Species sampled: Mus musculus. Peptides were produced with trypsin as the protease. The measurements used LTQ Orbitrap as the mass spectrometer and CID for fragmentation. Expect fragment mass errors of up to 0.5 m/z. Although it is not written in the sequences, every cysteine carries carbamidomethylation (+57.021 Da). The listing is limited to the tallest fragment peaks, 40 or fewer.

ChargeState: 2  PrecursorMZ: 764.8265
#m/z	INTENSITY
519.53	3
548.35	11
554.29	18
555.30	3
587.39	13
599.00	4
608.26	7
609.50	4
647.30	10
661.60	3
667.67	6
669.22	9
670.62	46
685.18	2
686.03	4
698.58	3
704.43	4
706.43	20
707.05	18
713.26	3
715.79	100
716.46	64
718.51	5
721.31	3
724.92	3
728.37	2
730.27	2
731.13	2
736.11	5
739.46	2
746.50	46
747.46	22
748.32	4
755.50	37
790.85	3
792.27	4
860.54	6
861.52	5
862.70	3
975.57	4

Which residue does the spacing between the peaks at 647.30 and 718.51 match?
Taking the difference yields 71.21, in agreement with alanine (A), residue mass 71.04.

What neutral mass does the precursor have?
1527.638 Da, from (m/z − 1.00728) × 2.

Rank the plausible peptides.
PCS[Phospho]EDAAAVSASKR
Confidence: 99%

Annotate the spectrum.
548.35 -> y5, 647.30 -> y6, 718.51 -> y7, 860.54 -> y9, 975.57 -> y10, 554.29 -> b4, 669.22 -> b5, 587.39 -> y12-98^2+, 713.26 -> b7-98, 715.79 -> p-98^2+, 755.50 -> p-18^2+, 555.30 -> b4 M+1

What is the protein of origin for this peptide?
Deoxyuridine 5'-triphosphate nucleotidohydrolase (Dut, Q9CQ43), residues 2 to 15.

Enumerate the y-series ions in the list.
y5, y6, y7, y9 and y10.